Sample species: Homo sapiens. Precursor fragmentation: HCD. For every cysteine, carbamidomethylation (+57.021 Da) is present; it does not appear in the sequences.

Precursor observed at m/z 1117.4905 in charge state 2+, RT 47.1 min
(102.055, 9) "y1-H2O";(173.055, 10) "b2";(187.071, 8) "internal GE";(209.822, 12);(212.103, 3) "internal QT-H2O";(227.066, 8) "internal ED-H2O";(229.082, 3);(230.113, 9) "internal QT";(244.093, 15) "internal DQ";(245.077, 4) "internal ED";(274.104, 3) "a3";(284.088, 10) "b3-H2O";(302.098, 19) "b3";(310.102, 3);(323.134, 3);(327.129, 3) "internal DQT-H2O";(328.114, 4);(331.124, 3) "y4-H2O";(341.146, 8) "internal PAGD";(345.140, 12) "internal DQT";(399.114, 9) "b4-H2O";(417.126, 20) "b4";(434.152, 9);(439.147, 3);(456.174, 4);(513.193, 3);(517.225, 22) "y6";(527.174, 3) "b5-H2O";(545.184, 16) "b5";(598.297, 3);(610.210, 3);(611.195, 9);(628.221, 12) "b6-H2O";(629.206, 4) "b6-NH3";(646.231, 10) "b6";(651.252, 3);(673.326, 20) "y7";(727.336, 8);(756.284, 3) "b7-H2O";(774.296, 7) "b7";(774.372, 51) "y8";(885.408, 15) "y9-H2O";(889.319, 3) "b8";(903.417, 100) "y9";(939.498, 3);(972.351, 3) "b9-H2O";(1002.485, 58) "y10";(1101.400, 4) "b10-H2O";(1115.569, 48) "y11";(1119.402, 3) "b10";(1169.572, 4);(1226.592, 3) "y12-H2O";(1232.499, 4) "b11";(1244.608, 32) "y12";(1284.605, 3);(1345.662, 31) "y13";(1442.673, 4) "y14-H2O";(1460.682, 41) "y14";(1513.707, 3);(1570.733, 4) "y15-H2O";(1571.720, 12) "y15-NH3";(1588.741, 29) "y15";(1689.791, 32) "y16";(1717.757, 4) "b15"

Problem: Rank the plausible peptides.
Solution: {"DGEDQTQDTELVETRPAGDGT": "99%"}

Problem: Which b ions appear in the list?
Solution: b2, b3, b4, b5, b6, b7, b8, b10, b11 and b15.

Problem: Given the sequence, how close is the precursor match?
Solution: The calculated value is m/z 1117.4882, and the resulting error is +2.1 ppm.